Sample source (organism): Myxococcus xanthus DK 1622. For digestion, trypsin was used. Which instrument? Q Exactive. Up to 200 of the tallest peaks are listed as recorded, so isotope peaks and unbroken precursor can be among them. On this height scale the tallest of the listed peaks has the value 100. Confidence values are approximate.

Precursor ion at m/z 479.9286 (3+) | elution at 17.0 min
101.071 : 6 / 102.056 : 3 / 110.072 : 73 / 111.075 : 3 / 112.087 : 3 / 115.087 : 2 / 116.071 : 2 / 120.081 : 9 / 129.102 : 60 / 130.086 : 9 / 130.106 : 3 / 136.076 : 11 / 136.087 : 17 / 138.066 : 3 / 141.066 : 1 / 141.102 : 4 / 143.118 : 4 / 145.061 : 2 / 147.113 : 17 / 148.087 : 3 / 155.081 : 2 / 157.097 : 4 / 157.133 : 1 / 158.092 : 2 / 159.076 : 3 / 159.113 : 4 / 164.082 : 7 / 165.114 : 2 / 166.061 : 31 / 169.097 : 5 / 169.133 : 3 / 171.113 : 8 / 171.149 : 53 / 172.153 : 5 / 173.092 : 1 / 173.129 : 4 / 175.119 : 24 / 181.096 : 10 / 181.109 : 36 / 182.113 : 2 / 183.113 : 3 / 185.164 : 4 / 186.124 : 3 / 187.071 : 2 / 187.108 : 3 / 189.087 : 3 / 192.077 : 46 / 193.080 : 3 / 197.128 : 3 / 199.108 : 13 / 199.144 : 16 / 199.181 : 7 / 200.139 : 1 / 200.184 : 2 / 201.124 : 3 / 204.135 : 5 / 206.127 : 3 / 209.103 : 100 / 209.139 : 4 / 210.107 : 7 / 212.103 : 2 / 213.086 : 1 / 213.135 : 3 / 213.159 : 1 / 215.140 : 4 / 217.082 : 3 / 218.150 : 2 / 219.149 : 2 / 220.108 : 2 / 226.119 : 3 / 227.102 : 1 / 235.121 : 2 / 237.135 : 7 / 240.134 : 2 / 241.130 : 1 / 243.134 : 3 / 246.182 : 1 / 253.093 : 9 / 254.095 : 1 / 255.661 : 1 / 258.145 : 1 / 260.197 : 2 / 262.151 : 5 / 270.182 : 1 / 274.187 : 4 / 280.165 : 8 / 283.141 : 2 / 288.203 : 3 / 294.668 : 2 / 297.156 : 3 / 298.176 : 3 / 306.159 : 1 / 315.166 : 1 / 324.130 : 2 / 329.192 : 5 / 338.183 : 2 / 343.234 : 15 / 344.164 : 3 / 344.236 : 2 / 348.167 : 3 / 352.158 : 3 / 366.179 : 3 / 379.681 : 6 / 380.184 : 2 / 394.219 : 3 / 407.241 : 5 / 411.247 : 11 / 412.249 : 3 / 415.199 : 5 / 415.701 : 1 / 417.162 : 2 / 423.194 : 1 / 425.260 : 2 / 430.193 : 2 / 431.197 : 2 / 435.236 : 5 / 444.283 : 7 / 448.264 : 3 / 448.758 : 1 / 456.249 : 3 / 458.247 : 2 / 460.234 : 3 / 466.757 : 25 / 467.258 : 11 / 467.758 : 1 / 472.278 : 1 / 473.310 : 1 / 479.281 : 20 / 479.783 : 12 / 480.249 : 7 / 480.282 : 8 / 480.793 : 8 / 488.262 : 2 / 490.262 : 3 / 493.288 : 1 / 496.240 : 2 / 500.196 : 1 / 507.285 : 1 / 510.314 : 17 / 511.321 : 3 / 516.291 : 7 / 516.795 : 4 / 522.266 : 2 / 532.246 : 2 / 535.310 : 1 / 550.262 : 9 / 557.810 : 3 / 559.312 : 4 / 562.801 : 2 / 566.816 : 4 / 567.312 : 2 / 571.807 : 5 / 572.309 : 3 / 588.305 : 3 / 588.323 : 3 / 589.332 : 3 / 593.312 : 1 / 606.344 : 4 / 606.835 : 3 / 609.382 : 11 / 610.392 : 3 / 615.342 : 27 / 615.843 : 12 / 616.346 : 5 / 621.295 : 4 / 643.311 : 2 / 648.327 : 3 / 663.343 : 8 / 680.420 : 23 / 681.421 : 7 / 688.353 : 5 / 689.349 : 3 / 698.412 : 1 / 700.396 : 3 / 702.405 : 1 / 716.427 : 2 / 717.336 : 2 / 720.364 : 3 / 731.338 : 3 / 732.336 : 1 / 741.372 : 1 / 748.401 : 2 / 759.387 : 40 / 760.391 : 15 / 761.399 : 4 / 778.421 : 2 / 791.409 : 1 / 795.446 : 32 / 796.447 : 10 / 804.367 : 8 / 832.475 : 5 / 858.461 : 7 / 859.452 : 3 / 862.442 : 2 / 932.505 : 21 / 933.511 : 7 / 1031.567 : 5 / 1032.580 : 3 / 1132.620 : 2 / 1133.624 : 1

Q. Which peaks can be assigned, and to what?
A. imm(H) (110.072); imm(H) isotope (111.075); imm(R-NH3) (112.087); int. AV-CO (143.118); y(1)-NH3+ (158.092); int. DA-CO (159.076); int. AV (171.113); int. TV-CO (173.129); y(1)+ (175.119); int. PT-H2O (181.096); a(2)+ (181.109); a(2)+ isotope (182.113); int. TV-H2O (183.113); int. DA (187.071); int. PT (199.108); int. TV (201.124); y(3)++ (206.127); b(2)+ (209.103); int. VH-CO (209.139); b(2)+ isotope (210.107); int. HP (235.121); int. VH (237.135); int. HD (253.093); int. HD isotope (254.095); y(4)++ (255.661); y(2)+ (274.187); int. PTV-H2O (280.165); int. PTV (298.176); b(3)+ (306.159); int. HDA (324.130); int. TVH (338.183); int. VHD (352.158); b(7)++ (379.681); b(7)++ isotope (380.184); y(3)-NH3+ (394.219); int. AVVH (407.241); y(3)+ (411.247); y(3)+ isotope (412.249); b(8)++ (415.199); b(8)++ isotope (415.701); int. HPTV (435.236); y(12)+++ (456.249); y(8)-NH3++ (458.247); y(8)++ (466.757); y(8)++ isotope (467.258); y(8)++ 2nd isotope (467.758); b(5)-H2O+ (488.262); y(4)-NH3+ (493.288); y(9)-H2O++ (507.285); y(4)+ (510.314); y(4)+ isotope (511.321); y(9)++ (516.291); y(9)++ isotope (516.795); int. PTVHD (550.262); y(10)-H2O++ (557.810); y(10)++ (566.816); y(10)++ isotope (567.312); y(5)+ (609.382); y(11)++ (615.342); y(11)++ isotope (615.843); y(11)++ 2nd isotope (616.346); int. PTVHDA (621.295); y(6)+ (680.420); y(6)+ isotope (681.421); y(7)-NH3+ (778.421); y(7)+ (795.446); y(7)+ isotope (796.447); y(8)+ (932.505); y(8)+ isotope (933.511); y(9)+ (1031.567); y(10)+ (1132.620); y(10)+ isotope (1133.624)

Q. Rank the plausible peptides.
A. AHPTVHDAVVHVR, probability 99%
Looks chimeric with: VVAEDTPVK/2 at m/z 479.27, with y(1)+ (147.113); b(2)+ (199.144); y(2)+ (246.182); b(3)+ (270.182); y(3)+ (343.234); y(4)+ (444.283); y(5)+ (559.312); y(6)+ (688.353); y(7)+ (759.387); y(8)+ (858.461)